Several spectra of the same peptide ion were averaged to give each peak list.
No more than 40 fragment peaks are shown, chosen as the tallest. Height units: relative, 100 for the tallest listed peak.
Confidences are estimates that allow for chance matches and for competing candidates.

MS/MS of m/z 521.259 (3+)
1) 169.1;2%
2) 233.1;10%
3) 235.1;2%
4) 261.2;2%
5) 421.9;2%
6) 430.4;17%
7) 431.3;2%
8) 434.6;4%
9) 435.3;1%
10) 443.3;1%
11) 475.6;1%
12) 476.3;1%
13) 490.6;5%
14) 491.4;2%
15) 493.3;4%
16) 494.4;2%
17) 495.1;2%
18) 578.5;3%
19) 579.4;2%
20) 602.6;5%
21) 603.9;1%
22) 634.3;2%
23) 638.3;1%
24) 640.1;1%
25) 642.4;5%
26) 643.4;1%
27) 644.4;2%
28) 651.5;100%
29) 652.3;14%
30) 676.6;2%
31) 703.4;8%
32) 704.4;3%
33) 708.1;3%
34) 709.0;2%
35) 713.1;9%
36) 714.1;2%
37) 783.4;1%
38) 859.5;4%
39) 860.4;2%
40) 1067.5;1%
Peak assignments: 634.3 y5; 859.5 y7 +PQ; 430.4 y7^2+; 651.5 y11^2+; 708.1 y12^2+ +L; 703.4 b6; 644.4 b11^2+; 642.4 y11-H2O^2+; 233.1 a2; 704.4 b6 M+1; 860.4 y7 M+1
Proposed peptide: M(+15.99)LPHAHPQDLMQK
Confidence in the match: very strong
Mods: oxidation on M1; Elemental formula: C67H108N20O19S2; Protein match: Zinc transporter ZupT (zupT, P0A8H3); Residues whose order the peaks leave open: P3-H6, P7-Q8, D9-M11, Q12-K13

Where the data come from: This one is from Escherichia coli. Fragmentation mode: CID. The fragment scans are low resolution (about ±0.5 m/z).